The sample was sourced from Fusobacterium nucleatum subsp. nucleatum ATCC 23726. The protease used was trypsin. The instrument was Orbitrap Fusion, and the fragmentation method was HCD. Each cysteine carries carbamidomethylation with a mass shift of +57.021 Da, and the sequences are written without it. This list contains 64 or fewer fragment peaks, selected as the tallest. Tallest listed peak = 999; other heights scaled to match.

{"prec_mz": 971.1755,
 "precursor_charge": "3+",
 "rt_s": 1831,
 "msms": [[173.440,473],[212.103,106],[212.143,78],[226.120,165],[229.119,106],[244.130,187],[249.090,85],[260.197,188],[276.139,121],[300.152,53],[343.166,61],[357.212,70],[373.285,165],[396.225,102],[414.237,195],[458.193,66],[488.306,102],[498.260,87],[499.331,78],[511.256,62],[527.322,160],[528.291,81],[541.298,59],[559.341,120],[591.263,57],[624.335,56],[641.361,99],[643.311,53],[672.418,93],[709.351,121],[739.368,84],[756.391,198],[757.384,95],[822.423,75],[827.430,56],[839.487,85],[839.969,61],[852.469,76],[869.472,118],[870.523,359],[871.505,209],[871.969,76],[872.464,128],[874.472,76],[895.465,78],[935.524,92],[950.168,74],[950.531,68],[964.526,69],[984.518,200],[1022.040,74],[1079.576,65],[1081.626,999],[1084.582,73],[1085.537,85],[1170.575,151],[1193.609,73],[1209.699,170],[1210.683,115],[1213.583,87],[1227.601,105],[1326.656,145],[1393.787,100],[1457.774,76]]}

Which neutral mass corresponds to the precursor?
Applying (m/z − 1.00728) × 3 yields 2910.505 Da.

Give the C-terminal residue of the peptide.
K, that is, lysine.

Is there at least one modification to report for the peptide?
Yes: oxidation on M16.

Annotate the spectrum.
1081.626 is y10, 870.523 is y8, 984.518 is b9, 756.391 is b7, 414.237 is b4, 260.197 is y2, 244.130 is internal-DK, 1209.699 is y11, 373.285 is y3, 527.322 is b5, 1170.575 is b11, 1326.656 is b13, 276.139 is internal-M(+15.99)K, 559.341 is y5, 869.472 is b8, 229.119 is b2, 212.103 is internal-PN, 1227.601 is b12, 396.225 is b4-H2O, 488.306 is y4, 641.361 is b6, 672.418 is y6, 498.260 is internal-PTLAD, 249.090 is internal-TM(+15.99), 739.368 is b7-NH3, 1457.774 is y13, 1022.040 is y19^2, 357.212 is b3, 964.526 is y18^2, 624.335 is b6-NH3

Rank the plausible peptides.
IDKGLNDLDADGVQTM(+15.99)KPNPTLADLLK (prob. 99%)

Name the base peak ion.
Ion: y10. m/z: 1081.626. Corresponds to the last 10 residues (PNPTLADLLK), charge 1+.

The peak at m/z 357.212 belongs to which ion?
The peak at m/z 357.212 is the ion b3, which here means the first 3 residues (IDK), charge 1+.

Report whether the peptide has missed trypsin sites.
Yes, 1: after K3.